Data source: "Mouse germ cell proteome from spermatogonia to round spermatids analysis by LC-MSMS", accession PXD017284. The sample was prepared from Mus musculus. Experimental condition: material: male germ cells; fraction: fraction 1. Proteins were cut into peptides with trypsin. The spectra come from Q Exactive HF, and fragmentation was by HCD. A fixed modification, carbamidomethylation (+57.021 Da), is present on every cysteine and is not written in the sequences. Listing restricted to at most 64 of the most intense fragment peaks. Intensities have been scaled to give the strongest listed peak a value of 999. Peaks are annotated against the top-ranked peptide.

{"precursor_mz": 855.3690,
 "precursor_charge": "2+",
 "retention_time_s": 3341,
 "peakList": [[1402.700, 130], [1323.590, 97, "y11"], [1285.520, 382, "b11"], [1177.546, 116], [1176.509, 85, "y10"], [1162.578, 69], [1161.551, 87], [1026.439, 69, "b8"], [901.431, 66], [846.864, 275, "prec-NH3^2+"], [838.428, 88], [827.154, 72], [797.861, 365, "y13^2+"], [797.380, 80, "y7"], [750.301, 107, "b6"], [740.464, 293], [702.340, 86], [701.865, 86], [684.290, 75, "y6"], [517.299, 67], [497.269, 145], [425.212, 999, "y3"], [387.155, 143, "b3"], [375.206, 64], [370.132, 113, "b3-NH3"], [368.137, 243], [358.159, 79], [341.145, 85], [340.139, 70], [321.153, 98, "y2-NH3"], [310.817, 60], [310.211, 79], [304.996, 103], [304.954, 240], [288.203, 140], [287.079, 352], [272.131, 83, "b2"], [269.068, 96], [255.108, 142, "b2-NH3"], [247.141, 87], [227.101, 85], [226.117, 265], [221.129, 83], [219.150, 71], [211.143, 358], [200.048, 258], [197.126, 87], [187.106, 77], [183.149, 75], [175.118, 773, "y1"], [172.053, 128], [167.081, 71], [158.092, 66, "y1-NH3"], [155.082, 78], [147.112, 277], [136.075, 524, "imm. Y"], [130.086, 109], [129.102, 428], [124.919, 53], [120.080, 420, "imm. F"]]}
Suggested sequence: DRDFSEYLSGN[Deamidated]SYR, probability 0.99
Modifications: deamidation on N11
Molecular formula: C73H104N20O28
Theoretical neutral mass: 1708.7329 Da
Precursor error: -5.5 ppm
Backbone bonds with an ion: 9 of 13
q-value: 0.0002
Neutral mass: 1708.723 Da